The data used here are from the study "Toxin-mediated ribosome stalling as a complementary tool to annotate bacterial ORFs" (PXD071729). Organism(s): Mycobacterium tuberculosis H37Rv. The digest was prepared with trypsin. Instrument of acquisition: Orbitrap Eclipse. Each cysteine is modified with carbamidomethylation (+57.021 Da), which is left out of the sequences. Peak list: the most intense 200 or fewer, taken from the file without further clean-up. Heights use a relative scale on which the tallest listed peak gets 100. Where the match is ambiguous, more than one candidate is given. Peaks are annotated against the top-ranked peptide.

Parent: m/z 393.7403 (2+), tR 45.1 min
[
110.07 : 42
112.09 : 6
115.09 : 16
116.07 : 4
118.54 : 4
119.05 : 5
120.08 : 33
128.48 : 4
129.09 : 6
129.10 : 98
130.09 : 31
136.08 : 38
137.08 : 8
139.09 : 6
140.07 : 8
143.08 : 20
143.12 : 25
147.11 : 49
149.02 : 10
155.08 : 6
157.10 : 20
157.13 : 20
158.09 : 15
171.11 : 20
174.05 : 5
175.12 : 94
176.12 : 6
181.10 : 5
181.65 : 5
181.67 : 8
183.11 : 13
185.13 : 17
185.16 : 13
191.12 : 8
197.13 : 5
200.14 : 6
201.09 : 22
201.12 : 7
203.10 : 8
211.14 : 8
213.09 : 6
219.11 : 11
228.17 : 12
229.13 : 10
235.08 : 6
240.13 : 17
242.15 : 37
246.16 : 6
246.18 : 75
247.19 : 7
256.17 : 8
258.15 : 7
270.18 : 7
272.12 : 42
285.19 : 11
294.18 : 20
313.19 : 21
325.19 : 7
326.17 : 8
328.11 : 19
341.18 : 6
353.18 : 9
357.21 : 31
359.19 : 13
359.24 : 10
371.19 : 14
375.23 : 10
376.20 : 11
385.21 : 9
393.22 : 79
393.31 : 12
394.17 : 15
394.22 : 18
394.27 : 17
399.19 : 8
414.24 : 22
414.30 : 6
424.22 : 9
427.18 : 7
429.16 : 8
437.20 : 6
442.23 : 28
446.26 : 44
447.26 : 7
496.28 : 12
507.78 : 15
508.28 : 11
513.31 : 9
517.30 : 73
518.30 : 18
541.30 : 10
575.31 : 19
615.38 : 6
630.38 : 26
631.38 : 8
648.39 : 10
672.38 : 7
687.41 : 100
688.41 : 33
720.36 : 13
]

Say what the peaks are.
y1 147.11, y2 246.18, y3 375.23, y4 446.26, y5 517.30, y6 630.38, y7 687.41, b2 157.10, b3 270.18, b6 541.30, y1-17 130.09, y2-18 228.17, y3-18 357.21, b2-18 139.09, a2 129.10, a6 513.31, internal GLA 242.15, internal AAE 272.12, internal GLAA 313.19, internal AAEV 371.19, internal LAAE 385.21, y2 isotope 247.19, y4 isotope 447.26, y7 isotope 688.41

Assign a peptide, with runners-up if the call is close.
VGLAAEVK (prob. 0.99)

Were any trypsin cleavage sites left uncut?
Zero missed sites.

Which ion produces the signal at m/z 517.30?
You are looking at y5 at m/z 517.30, which corresponds to the last 5 residues (AAEVK), charge 1+.